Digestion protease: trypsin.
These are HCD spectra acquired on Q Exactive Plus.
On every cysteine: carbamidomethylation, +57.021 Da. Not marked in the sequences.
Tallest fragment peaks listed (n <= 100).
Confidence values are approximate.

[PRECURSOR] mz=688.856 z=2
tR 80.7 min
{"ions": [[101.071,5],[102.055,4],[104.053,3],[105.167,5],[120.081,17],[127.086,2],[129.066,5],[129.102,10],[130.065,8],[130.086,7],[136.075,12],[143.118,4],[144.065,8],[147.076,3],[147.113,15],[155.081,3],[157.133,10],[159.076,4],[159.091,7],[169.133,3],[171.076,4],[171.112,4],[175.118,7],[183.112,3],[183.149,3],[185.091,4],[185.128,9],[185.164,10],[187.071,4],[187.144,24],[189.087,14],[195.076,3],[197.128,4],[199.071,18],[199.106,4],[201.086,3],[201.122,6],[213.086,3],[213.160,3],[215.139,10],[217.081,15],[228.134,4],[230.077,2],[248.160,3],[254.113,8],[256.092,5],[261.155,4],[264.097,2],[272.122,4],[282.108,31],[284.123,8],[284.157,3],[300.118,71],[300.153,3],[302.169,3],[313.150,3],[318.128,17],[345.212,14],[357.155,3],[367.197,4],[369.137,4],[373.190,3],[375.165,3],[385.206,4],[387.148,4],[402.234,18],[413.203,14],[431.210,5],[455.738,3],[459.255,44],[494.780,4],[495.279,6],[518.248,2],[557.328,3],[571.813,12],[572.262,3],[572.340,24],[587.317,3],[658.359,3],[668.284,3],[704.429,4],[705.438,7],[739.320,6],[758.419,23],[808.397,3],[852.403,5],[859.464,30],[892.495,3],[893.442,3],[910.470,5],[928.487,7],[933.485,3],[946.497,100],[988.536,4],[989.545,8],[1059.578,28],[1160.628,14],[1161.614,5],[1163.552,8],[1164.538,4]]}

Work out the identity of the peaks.
147.113 = y1 +K | 248.160 = y2 +T | 345.212 = y3 +P | 402.234 = y4 +G | 459.255 = y5 +G | 572.340 = y6 +L | 758.419 = y7 +W | 859.464 = y8 +T | 946.497 = y9 +S | 1059.578 = y10 +L | 1160.628 = y11 +T | 217.081 = b2 +DT | 318.128 = b3 +T | 431.210 = b4 +L | 518.248 = b5 +S | 129.102 = y1-H2O | 130.086 = y1-NH3 | 385.206 = y4-NH3 | 928.487 = y9-H2O | 571.813 = y11-H2O++ | 199.071 = b2-H2O | 300.118 = b3-H2O | 413.203 = b4-H2O | 189.087 = a2 | 127.086 = int GP-CO | 143.118 = int LG-CO | 155.081 = int GP | 171.112 = int LG | 183.112 = int LS-H2O | 187.144 = int TL-CO | 197.128 = int TL-H2O | 199.106 = int PT | 201.122 = int LS | 215.139 = int TL | 228.134 = int LGG | 284.157 = int TLS-H2O | 302.169 = int TLS | 313.150 = int GGPT | 357.155 = int STW-H2O | 375.165 = int STW | 159.091 = W immonium

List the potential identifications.
DTTLSTWLGGPTK 99%

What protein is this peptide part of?
UDP-3-O-acyl-N-acetylglucosamine deacetylase (AXG93_2175s1470, A0A176W760), residues 103 to 115.